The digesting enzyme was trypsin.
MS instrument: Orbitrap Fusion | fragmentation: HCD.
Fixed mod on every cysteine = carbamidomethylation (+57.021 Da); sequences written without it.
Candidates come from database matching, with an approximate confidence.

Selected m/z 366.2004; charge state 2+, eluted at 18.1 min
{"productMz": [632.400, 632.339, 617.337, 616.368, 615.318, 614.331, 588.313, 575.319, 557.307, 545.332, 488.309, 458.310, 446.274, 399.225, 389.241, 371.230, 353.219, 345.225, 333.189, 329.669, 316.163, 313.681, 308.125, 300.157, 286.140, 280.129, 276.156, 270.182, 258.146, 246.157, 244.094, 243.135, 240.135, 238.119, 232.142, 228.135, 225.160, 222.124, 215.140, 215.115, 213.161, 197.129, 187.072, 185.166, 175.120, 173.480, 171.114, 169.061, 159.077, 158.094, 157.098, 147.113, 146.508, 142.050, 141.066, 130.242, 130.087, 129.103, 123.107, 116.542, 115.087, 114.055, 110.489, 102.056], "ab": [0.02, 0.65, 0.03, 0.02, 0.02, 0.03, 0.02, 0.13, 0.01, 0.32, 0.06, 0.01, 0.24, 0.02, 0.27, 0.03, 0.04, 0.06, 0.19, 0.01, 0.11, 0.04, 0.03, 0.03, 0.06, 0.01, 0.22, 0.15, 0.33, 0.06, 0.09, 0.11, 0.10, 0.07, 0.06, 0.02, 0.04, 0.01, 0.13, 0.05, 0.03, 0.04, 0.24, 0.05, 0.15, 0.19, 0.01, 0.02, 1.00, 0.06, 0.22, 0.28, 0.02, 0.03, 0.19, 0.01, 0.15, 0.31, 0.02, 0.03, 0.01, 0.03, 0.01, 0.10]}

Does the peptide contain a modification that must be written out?
No, none.

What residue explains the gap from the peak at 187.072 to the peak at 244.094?
Measured gap 57.022 versus residue mass 57.021: a match to glycine (G).

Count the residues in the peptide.
A total of 7 residues.

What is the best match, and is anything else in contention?
DAGVLEK
Conf.: 99%

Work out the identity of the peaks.
y1 +K (147.113) | y2 +E (276.156) | y3 +L (389.241) | y4 +V (488.309) | y5 +G (545.332) | y6 +A (616.368) | b2 +DA (187.072) | b3 +G (244.094) | y1-H2O (129.103) | y1-NH3 (130.087) | y2-H2O (258.146) | y3-H2O (371.230) | b2-H2O (169.061) | a2 (159.077) | int GV (157.098) | int VL-CO (185.166) | int VL (213.161) | int LE-CO (215.140) | int AGV (228.135) | int LE (243.135) | int GVL (270.182) | int GVLE (399.225) | E immonium (102.056)

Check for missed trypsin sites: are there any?
It has none.

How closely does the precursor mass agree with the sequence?
The m/z should be 366.2003 in theory, so the error is +0.2 ppm.